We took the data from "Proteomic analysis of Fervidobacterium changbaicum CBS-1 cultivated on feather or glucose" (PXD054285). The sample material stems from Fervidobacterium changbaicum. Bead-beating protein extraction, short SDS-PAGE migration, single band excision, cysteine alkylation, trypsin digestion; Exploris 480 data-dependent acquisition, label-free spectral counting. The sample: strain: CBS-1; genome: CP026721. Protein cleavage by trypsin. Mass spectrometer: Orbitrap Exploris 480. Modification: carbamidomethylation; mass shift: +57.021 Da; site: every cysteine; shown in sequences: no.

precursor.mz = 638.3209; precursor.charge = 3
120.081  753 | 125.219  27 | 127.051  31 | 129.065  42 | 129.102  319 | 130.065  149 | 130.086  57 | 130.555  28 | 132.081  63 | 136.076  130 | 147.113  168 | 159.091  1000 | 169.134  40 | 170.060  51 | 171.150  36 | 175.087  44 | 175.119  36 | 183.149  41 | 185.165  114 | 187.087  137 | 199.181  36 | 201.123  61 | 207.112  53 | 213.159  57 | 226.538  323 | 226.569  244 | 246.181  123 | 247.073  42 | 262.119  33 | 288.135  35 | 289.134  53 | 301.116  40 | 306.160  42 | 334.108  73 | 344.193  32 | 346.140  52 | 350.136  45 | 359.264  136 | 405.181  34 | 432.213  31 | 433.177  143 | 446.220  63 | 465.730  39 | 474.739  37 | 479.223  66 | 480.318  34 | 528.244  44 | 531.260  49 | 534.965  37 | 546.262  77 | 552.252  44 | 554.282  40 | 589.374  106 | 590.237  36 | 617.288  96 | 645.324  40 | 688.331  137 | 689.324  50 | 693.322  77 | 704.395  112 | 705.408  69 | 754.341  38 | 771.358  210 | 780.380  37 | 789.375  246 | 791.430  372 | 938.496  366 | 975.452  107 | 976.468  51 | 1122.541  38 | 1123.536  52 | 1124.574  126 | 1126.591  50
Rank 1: KTSEGNATWFSDMVLVK [99%]
Mods: none; Molecular formula: C85H133N21O27S; Theoretical neutral mass: 1911.9400 Da; Matched intensity: 67%; Cleavages seen: 11 of 16; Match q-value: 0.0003; From protein: Uncharacterized protein (CBS1_07155, A0AAE5XCQ6); Position in protein: 154-170; Organism: Fervidobacterium changbaicum; Specificity: one end was not made by the enzyme; Residues the ladder does not order: K1-E4, G5-N6, M13-V14
Annotation:
mz,ion
120.081,imm F
129.102,y1-H2O
130.086,y1-NH3
147.113,y1
159.091,imm W
185.165,int(VL-CO)
213.159,int(VL)
246.181,y2
247.073,int(DM)
288.135,int(TW)
301.116,int(EGN)
334.108,int(SDM)
344.193,y6-NH3²⁺
346.140,int(DMV)
350.136,int(FSD)
359.264,y3
433.177,int(SDMV)
446.220,b4
479.223,b9-H2O²⁺
554.282,y9-NH3²⁺
589.374,y5
617.288,b6
688.331,b7
704.395,y6
771.358,b8-H2O
789.375,b8
791.430,y7
938.496,y8
975.452,b9
1122.541,b10
1123.536,b10 13C
1124.574,y9